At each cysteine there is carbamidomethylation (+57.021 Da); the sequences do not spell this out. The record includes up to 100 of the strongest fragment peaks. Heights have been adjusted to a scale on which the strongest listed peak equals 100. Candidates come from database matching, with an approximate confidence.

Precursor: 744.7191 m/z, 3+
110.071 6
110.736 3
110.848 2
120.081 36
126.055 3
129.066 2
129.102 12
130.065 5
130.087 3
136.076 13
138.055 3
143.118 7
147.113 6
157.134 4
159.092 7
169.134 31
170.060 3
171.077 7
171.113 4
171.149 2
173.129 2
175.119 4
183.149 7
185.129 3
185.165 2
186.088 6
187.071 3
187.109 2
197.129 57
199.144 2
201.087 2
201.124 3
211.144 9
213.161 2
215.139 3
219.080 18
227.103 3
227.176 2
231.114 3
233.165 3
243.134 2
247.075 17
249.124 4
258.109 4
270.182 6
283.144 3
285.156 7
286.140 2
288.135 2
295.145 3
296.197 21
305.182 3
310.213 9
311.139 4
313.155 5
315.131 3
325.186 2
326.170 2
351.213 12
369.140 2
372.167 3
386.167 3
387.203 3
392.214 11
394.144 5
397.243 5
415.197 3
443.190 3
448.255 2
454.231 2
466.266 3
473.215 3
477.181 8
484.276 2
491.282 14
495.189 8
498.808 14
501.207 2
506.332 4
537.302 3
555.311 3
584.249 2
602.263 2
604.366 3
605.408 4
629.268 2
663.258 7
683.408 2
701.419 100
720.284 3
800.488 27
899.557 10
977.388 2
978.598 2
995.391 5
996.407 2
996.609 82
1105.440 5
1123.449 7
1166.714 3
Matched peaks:
147.11 → y1 +K
305.18 → y3 +SA
392.21 → y4 +S
491.28 → y5 +V
604.37 → y6 +I
701.42 → y7 +P
351.21 → y7++
800.49 → y8 +V
899.56 → y9 +V
996.61 → y10 +P
498.81 → y10++
1166.71 → y12 +GI
247.08 → b2 +DM
394.14 → b3 +F
495.19 → b4 +T
995.39 → b8
1123.45 → b10 +AG
129.10 → y1-H2O
130.09 → y1-NH3
201.12 → y2-NH3
683.41 → y7-H2O
978.60 → y10-H2O
477.18 → b4-H2O
663.26 → b5-H2O
720.28 → b6-H2O
977.39 → b8-H2O
1105.44 → b10-H2O
219.08 → a2
129.07 → internal-AG
143.12 → internal-GI-CO
169.13 → internal-PV-CO
171.11 → internal-GI
171.15 → internal-VV-CO
183.15 → internal-IP-CO
185.17 → internal-IV-CO
186.09 → internal-GQ
187.11 → internal-VS
197.13 → internal-PV
199.14 → internal-VV
201.09 → internal-EA
211.14 → internal-IP
213.16 → internal-IV
231.11 → internal-FT-H2O
249.12 → internal-FT
258.11 → internal-QE
288.14 → internal-TW
296.20 → internal-PVV
310.21 → internal-IPV
315.13 → internal-GQE
372.17 → internal-WGQ
386.17 → internal-GQEA
397.24 → internal-PIVS
473.22 → internal-TWGQ
484.28 → internal-PIVSS
501.21 → internal-WGQE
506.33 → internal-PVVPI
555.31 → internal-PIVSSA
120.08 → immonium F
159.09 → immonium W
Proposed peptides:
  DMFTWGQEAGIPVVPIVSSAK (confident, 99%)
Modifications: none
Molecular formula: C102H158N24O30S
Precursor error: +2.6 ppm
Bond coverage: 15 of 20

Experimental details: For digestion, trypsin was used. MS2 spectra: HCD, acquired on Orbitrap Exploris 480.